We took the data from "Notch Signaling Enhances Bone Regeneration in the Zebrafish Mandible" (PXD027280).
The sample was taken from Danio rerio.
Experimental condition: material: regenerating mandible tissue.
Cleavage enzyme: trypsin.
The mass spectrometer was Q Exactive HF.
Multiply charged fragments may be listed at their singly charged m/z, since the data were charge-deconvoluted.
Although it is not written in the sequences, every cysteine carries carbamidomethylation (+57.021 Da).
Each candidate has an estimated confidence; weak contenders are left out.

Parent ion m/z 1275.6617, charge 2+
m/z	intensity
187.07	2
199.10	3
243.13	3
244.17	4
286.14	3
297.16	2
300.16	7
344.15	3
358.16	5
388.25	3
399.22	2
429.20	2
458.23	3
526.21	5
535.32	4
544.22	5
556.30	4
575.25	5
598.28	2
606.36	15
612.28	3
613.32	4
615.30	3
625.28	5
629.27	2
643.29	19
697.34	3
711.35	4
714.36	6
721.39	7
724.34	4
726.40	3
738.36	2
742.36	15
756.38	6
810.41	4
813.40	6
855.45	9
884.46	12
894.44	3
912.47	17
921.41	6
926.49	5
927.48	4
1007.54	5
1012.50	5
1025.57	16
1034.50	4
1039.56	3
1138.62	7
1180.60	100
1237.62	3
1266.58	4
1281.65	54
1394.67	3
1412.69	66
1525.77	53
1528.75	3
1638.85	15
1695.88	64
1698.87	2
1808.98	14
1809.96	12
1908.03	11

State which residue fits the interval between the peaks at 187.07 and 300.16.
The spacing comes out at 113.09. That corresponds to leucine or isoleucine (L/I), residue mass 113.08.

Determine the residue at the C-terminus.
Lysine, i.e. K.

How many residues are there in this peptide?
It has 23 residues.

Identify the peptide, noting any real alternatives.
GELEDVVLGLLMTPAQYDAFQLK, firm, 99%

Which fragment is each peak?
b2 (187.07), internal EL (243.13), internal PAQ (297.16), b3 (300.16), internal EDV (344.15), internal LED (358.16), y3 (388.25), b4 (429.20), b5-H2O (526.21), y4 (535.32), b5 (544.22), internal PAQYD (575.25), y5 (606.36), a6 (615.30), b6-H2O (625.28), b6 (643.29), y6 (721.39), b7-H2O (724.34), b7 (742.36), b8 (855.45), y7 (884.46), b9-H2O (894.44), b9 (912.47), b10-H2O (1007.54), y8 (1012.50), b10 (1025.57), b11 (1138.62), y10 (1180.60), y11 (1281.65), y12-H2O (1394.67), y12 (1412.69), y13 (1525.77), y14 (1638.85), y15 (1695.88), y16 (1808.98), y17 (1908.03)

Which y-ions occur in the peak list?
y3, y4, y5, y6, y7, y8, y10, y11, y12, y13, y14, y15, y16 and y17.

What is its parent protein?
Annexin A1a isoform X1 (anxa1a, A0A8M3AS99), residues 97 to 119.

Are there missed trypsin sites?
Missed cleavages: none.

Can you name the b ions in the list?
b2, b3, b4, b5, b6, b7, b8, b9, b10 and b11.